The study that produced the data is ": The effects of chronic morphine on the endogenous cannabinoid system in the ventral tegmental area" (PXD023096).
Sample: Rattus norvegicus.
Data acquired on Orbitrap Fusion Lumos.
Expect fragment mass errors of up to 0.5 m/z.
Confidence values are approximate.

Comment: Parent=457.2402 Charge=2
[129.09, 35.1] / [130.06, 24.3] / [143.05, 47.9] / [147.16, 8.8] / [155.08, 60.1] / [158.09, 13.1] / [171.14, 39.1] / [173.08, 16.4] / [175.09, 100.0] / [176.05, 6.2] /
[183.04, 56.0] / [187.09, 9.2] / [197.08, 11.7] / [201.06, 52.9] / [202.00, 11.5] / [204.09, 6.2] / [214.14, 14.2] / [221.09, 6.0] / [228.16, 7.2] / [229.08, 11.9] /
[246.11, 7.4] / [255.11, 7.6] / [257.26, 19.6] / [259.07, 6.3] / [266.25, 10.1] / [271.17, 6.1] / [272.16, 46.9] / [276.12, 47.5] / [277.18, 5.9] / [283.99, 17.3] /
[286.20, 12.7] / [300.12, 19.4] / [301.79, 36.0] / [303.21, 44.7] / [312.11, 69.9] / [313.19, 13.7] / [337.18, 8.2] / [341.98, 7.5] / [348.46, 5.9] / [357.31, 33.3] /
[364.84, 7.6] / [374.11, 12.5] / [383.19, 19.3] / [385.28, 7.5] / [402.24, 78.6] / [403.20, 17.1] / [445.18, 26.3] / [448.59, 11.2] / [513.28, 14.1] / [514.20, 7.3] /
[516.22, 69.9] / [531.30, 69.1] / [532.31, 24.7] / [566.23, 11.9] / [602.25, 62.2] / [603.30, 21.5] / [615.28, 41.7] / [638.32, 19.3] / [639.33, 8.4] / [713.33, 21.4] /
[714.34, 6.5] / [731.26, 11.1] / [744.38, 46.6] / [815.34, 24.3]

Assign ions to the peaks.
y1: 175.09
y2: 303.21
y3: 402.24
y4: 531.30
y4(2+): 266.25
y5: 602.25
y5(2+): 301.79
y6: 731.26
b2: 183.04
b3: 312.11
b4: 383.19
y1-17: 158.09
y2-17: 286.20
y3-17: 385.28
y4-18: 513.28
y6-18: 713.33
a2: 155.08
y3 isotope: 403.20
y4 isotope: 532.31
y5 isotope: 603.30

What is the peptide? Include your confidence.
(pyro)-QAEAEVKR
Certainty: almost certain

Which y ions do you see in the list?
y1, y2, y3, y4, y5 and y6.

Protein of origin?
UBX domain-containing protein 4 (Ubxn4, Q5HZY0), residues 300 to 307.

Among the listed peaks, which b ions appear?
b2, b3 and b4.

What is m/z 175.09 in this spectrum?
The identity of the m/z 175.09 peak is y1: the last residue (R), charge 1+.